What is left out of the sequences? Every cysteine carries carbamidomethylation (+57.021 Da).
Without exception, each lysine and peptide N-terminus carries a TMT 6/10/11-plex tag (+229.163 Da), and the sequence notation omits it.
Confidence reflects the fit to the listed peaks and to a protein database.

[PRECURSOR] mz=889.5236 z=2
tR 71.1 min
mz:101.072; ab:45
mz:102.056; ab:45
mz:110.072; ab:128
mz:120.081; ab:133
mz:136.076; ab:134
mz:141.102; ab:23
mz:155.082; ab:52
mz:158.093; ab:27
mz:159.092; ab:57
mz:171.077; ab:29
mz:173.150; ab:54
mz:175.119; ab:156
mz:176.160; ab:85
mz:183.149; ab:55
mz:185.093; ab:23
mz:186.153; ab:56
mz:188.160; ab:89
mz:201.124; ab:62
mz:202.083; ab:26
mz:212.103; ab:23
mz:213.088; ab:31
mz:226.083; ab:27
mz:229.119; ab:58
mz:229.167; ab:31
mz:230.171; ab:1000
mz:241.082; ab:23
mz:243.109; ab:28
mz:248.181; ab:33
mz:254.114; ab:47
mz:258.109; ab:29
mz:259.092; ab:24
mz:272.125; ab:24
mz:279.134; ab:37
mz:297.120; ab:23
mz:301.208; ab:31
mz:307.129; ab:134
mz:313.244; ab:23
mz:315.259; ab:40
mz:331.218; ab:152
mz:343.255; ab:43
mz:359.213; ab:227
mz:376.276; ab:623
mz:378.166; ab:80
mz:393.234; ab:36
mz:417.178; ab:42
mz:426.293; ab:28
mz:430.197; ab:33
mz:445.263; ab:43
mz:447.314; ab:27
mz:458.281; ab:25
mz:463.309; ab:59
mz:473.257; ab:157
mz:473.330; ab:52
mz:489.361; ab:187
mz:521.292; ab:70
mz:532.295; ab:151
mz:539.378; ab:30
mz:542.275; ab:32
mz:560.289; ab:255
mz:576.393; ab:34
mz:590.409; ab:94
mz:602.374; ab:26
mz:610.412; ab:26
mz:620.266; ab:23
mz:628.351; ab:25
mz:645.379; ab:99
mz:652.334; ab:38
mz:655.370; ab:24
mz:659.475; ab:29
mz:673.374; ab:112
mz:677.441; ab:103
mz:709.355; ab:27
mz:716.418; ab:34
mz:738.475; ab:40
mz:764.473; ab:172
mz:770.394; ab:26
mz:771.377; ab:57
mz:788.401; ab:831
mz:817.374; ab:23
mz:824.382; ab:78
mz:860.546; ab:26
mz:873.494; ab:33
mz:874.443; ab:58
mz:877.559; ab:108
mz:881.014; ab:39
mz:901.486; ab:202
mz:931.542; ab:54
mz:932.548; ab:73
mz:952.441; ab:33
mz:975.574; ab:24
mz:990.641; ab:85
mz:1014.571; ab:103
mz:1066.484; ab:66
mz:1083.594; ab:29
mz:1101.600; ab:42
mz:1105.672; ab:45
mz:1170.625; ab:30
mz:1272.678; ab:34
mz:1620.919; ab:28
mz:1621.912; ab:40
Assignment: ENSIDILSSTIK
Estimated probability: 99%
Calculated mass: 1777.0239 Da
Explained intensity: 63%
Bond coverage: 11 of 11
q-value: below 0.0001
Protein match: CXXC motif containing zinc binding protein (Czib, Q8BHG2)
Location: 73-84
Precursor neutral mass: 1777.033 Da
Order not shown by the fragments: none
Assignments:
376.276  y1+ +K
489.361  y2+ +I
590.409  y3+ +T
677.441  y4+ +S
764.473  y5+ +S
877.559  y6+ +L
990.641  y7+ +I
1105.672  y8+ +D
359.213  b1+ +E
473.257  b2+ +N
560.289  b3+ +S
673.374  b4+ +I
788.401  b5+ +D
901.486  b6+ +I
1014.571  b7+ +L
1101.600  b8+ +S
542.275  b3-H2O+
770.394  b5-H2O+
771.377  b5-NH3+
1083.594  b8-H2O+
1170.625  b9-H2O+
331.218  a1+
445.263  a2+
532.295  a3+
645.379  a4+
873.494  a6+
881.014  parent-NH3++
201.124  internal SI
202.083  internal NS
229.119  internal ID
430.197  internal NSID
102.056  immonium E
230.171  intact tag

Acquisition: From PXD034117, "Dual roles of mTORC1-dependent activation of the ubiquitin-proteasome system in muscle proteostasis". Organism: Mus musculus. Recorded for this sample: material: skeletal muscle. Protein digestion was performed with trypsin. What were the spectra measured on? Q Exactive HF.